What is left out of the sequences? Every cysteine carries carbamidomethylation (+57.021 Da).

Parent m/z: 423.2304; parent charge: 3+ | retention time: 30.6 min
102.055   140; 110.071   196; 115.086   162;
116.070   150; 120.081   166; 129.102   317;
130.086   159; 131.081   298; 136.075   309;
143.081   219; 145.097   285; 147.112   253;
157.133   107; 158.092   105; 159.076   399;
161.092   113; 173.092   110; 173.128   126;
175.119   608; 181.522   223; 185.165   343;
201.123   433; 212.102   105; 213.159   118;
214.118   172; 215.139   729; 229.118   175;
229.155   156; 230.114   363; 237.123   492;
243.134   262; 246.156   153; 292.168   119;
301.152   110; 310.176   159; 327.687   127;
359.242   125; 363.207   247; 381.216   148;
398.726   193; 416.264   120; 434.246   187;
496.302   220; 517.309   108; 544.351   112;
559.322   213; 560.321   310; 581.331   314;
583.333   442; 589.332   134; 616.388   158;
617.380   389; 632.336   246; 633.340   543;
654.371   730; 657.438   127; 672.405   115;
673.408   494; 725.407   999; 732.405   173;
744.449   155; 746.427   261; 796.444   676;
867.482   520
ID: LESAAAAASHLAR, 0.99
PTMs: none
Elemental formula: C53H90N18O18
Mass error: +1.0 ppm
Bond coverage: 10 of 12
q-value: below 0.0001
Protein: CDP-alcohol phosphatidyltransferase superfamily protein (TGME49_254540, S8F778)
Residues: 566-578
Precursor neutral mass: 1266.669 Da
Residues whose order the peaks leave open: L1-E2, S3-A4
Fragment ions:
* 102.055 = immonium E
* 110.071 = immonium H
* 158.092 = y1-17
* 175.119 = y1
* 212.102 = internal-SAA-18
* 214.118 = internal-AAA
* 215.139 = a2
* 230.114 = internal-SAA
* 243.134 = b2
* 246.156 = y2
* 292.168 = y5^2
* 301.152 = internal-SAAA
* 327.687 = y6^2
* 359.242 = y3
* 363.207 = y7^2
* 398.726 = y8^2
* 434.246 = y9^2
* 496.302 = y4
* 583.333 = y5
* 654.371 = y6
* 725.407 = y7
* 796.444 = y8
* 867.482 = y9

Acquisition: Sample organism: Toxoplasma gondii ME49. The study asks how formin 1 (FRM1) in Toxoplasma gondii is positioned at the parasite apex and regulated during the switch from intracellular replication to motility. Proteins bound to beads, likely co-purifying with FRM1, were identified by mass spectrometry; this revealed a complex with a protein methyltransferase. The sample: strain: ME49; extract: in-gel tryptic digest. Peptides were generated by digestion with trypsin. Instrument of acquisition: Orbitrap Eclipse.